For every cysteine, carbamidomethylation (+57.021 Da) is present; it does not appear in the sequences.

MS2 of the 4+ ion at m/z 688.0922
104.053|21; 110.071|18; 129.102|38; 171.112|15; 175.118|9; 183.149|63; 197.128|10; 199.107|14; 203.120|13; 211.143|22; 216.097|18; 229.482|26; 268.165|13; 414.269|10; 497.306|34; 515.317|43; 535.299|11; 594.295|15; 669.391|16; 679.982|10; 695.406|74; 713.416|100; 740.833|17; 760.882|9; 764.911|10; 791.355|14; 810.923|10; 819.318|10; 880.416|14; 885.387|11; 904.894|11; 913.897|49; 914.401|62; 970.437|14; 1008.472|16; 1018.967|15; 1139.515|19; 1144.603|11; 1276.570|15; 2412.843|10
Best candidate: KLTATPTPLGGMTGFHMQTEDRTMK
Confidence: confident
Mods: none
Formula: C117H193N33O37S3
Precursor mass error: -0.0 ppm
Backbone bonds with an ion: 13 of 24
Observed mass: 2748.340 Da
Order taken from the database: K1-A4, P6-T7, G11-M12, G14-F15, T19-D21, R22-K25
Peaks accounted for:
b7	713.416
b7-H2O	695.406
int PL-CO	183.149
y16++ isotope	914.401
y16++	913.897
b5	515.317
y1-H2O	129.102
b5-H2O	497.306
int PL	211.143
Imm-M	104.053
y9	1139.515
Imm-H	110.071
y12++	740.833
y8	1008.472
int LG	171.112
y10	1276.570
y18++	1018.967
y13++	791.355
int TP	199.107
y7	880.416
y17++	970.437
int PLG	268.165
y15++	885.387
y16-H2O++	904.894
y4	535.299
b4	414.269

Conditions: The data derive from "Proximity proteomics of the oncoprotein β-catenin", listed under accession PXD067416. The sample was taken from Homo sapiens. Sample details: strain: HEK293T; material: cells, streptavidin pull-down of biotinylated proteins; treatment: biotin; dose: 500 µM biotin; time: 3 h biotin labelling; medium: DMEM with 10% fetal bovine serum. enzyme=trypsin. Spectra were acquired by HCD fragmentation; the instrument was LTQ Orbitrap Velos.